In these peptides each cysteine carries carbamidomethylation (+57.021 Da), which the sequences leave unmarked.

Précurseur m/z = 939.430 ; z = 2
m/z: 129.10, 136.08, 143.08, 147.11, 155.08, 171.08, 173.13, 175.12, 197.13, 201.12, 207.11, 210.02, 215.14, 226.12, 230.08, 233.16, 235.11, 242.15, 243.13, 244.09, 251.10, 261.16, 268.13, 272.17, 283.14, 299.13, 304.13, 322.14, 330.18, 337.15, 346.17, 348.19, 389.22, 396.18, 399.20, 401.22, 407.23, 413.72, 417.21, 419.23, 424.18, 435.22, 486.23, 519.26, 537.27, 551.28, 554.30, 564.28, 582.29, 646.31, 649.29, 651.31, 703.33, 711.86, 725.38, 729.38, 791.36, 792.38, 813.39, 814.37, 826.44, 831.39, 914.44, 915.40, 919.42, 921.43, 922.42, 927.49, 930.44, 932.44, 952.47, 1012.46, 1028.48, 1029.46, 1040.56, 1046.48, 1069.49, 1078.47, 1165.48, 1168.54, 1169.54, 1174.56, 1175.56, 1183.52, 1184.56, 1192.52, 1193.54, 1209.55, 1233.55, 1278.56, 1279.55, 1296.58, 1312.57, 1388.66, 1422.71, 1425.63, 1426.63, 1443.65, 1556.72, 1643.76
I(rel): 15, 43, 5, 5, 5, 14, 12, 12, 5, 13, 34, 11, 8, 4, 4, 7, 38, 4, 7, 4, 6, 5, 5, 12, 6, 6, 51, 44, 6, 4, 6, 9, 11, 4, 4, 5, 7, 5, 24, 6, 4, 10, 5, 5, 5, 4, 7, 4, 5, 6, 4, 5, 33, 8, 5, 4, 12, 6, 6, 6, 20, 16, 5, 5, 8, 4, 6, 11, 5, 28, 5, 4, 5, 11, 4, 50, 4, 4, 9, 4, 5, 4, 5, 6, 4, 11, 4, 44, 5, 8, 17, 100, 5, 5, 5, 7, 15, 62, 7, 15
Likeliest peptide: AYSLFSYNTQGRDNEL
Confidence in the match: 0.90
Mods: none; Formula: C82H120N22O29; Theoretical neutral mass: 1876.8592 Da; Explained intensity: 68%; Bonds covered: 11 of 15; From protein: Serum amyloid P-component (APCS, P02743); Species: Homo sapiens; Residues the ladder does not order: A1-Y2, D13-L16
Ion assignments: 136.08: imm. Y, 173.13: internal SL-CO, 201.12: internal SL, 207.11: a2+, 230.08: internal DN, 233.16: internal LF-CO, 235.11: b2+, 243.13: y2-H2O+, 244.09: internal NE, 251.10: internal YS, 261.16: internal LF, 304.13: b3-H2O+, 322.14: b3+, 330.18: internal SLF-H2O, 348.19: internal SLF, 407.23: a4+, 417.21: b4-H2O+, 435.22: b4+, 564.28: b5-H2O+, 582.29: b5+, 646.31: y5+, 651.31: b6-H2O+, 703.33: y6+, 813.39: y7-H2O+, 814.37: b7-H2O+, 831.39: y7+, 914.44: y8-H2O+, 930.44: parent-H2O++, 932.44: y8+, 1029.46: b9-H2O+, 1046.48: y9+, 1192.52: y10-NH3+, 1209.55: y10+, 1278.56: y11-H2O+, 1279.55: y11-NH3+, 1296.58: y11+, 1388.66: b12+, 1425.63: y12-H2O+, 1426.63: y12-NH3+, 1443.65: y12+, 1556.72: y13+, 1643.76: y14+

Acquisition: The sample under study is from Homo sapiens. Sample details: material: lung tissue; clinical group: lung adenocarcinoma tumor; method: nanoLC-MS/MS, Q Exactive Plus, data-dependent, label-free. Fragmented using HCD.